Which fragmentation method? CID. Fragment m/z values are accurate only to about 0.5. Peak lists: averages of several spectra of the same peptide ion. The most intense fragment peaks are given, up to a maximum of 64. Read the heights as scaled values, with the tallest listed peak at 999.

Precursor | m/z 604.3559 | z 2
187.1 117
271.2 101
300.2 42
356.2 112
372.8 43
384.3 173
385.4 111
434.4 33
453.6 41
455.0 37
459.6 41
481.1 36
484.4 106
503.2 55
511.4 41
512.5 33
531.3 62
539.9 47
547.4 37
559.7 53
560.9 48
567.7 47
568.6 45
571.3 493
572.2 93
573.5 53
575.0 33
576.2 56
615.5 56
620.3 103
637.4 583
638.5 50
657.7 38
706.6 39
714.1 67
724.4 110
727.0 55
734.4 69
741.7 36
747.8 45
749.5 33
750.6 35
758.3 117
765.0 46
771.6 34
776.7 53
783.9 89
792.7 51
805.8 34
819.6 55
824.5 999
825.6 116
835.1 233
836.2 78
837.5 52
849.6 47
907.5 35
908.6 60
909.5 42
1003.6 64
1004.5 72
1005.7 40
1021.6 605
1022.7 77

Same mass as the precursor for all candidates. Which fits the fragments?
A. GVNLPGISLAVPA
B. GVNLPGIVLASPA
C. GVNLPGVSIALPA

C = GVNLPGVSIALPA. Number of matched b and y ions: 7 for A, 8 for B and 14 for C.

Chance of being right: 0.99
Assignments:
187.1 → y2
271.2 → b3
300.2 → y3
356.2 → a4
384.3 → b4
484.4 → y5
571.3 → y6
572.2 → y6 iso1
620.3 → b7-NH3
637.4 → b7
638.5 → b7 iso1
724.4 → b8
824.5 → y9
825.6 → y9 iso1
837.5 → b9
908.6 → b10
909.5 → b10 iso1
1003.6 → b11-H2O
1004.5 → b11-NH3
1021.6 → b11
1022.7 → b11 iso1